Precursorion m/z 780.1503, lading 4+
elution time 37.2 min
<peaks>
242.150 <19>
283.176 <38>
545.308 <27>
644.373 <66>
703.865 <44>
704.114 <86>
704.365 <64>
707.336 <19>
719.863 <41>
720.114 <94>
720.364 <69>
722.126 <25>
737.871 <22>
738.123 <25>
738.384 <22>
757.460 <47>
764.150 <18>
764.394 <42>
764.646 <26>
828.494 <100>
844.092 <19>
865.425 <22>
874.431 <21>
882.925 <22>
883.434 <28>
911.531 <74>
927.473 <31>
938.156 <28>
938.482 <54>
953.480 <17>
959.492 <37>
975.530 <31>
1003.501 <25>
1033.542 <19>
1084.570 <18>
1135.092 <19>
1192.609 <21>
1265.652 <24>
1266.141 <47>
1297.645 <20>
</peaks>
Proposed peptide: GLAPK[Carbamidomethyl]FDTTFESARPTQTHM[Oxidation]ALVQLER
Probability correct: 0.25
Could also be: other 0.75
Marked peaks:
545.308: y4
644.373: y5
757.460: y6
828.494: y7
975.530: y8
927.473: y16^2
1297.645: y22^2
865.425: y22^3
959.492: y24^3
719.863: y24^4
242.150: b3
1003.501: b18^2
911.531: y8-CH4SO
764.150: p-CH4SO^4
720.114: y24^4 13C
720.364: y24^4 13C2
764.394: p-CH4SO^4 13C
764.646: p-CH4SO^4 13C2

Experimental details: The sample is from Homo sapiens. The sample: strain: HEK293T; material: cells; treatment: paclitaxel (mitotic arrest); time: mitosis; medium: DMEM with 10% fetal bovine serum; extract: anti-FLAG immunoprecipitation, in-gel digest. The sample was digested using trypsin. MS instrument: Q Exactive HF | fragmentation: HCD.